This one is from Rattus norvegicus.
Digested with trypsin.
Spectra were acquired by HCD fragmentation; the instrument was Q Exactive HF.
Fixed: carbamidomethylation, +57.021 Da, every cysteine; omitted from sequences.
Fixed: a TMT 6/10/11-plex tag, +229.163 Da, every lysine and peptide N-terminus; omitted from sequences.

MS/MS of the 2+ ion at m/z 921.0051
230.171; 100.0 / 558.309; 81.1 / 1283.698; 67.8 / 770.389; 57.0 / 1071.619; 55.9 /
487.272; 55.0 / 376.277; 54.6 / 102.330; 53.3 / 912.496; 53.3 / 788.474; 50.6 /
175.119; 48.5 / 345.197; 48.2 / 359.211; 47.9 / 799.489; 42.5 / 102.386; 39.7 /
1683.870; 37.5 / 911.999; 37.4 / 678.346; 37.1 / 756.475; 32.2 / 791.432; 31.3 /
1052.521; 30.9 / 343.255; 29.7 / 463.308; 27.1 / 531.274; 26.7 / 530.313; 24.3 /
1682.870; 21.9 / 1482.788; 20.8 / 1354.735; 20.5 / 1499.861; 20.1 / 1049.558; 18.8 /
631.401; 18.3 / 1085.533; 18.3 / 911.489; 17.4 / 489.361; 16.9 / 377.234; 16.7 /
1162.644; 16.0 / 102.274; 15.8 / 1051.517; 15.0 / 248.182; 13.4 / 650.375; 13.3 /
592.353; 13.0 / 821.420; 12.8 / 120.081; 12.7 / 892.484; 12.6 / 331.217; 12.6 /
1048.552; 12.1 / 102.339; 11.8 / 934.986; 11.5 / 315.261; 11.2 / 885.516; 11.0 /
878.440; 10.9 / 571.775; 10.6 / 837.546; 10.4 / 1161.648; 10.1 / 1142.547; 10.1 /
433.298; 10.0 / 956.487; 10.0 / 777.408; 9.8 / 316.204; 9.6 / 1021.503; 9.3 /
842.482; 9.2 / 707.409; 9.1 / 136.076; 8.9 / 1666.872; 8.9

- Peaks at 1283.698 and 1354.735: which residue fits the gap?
  Observed 71.037, residue mass 71.037, matched to alanine (A).

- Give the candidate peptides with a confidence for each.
  EQAPDSVEGLLNALR - very strong, 99%

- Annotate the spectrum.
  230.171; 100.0 tag ion / 558.309; 81.1 b3 / 1283.698; 67.8 y12 / 770.389; 57.0 b5 / 1071.619; 55.9 y10 /
487.272; 55.0 b2 / 376.277; 54.6 ? / 102.330; 53.3 ? / 912.496; 53.3 p-NH3++ / 788.474; 50.6 ? /
175.119; 48.5 y1 / 345.197; 48.2 ? / 359.211; 47.9 b1 / 799.489; 42.5 ? / 102.386; 39.7 ? /
1683.870; 37.5 ? / 911.999; 37.4 p-H2O++ / 678.346; 37.1 ? / 756.475; 32.2 y7 / 791.432; 31.3 ? /
1052.521; 30.9 ? / 343.255; 29.7 ? / 463.308; 27.1 ? / 531.274; 26.7 ? / 530.313; 24.3 a3 /
1682.870; 21.9 ? / 1482.788; 20.8 ? / 1354.735; 20.5 y13 / 1499.861; 20.1 ? / 1049.558; 18.8 ? /
631.401; 18.3 ? / 1085.533; 18.3 b8 / 911.489; 17.4 ? / 489.361; 16.9 ? / 377.234; 16.7 ? /
1162.644; 16.0 ? / 102.274; 15.8 ? / 1051.517; 15.0 ? / 248.182; 13.4 ? / 650.375; 13.3 ? /
592.353; 13.0 ? / 821.420; 12.8 ? / 120.081; 12.7 ? / 892.484; 12.6 ? / 331.217; 12.6 a1 /
1048.552; 12.1 ? / 102.339; 11.8 ? / 934.986; 11.5 ? / 315.261; 11.2 ? / 885.516; 11.0 y8 /
878.440; 10.9 ? / 571.775; 10.6 ? / 837.546; 10.4 ? / 1161.648; 10.1 ? / 1142.547; 10.1 b9 /
433.298; 10.0 ? / 956.487; 10.0 b7 / 777.408; 9.8 ? / 316.204; 9.6 ? / 1021.503; 9.3 ? /
842.482; 9.2 ? / 707.409; 9.1 ? / 136.076; 8.9 ? / 1666.872; 8.9 b14

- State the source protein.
  CYFIP related Rac1 interactor A (Cyria, A6HAQ2), residues 289 to 303.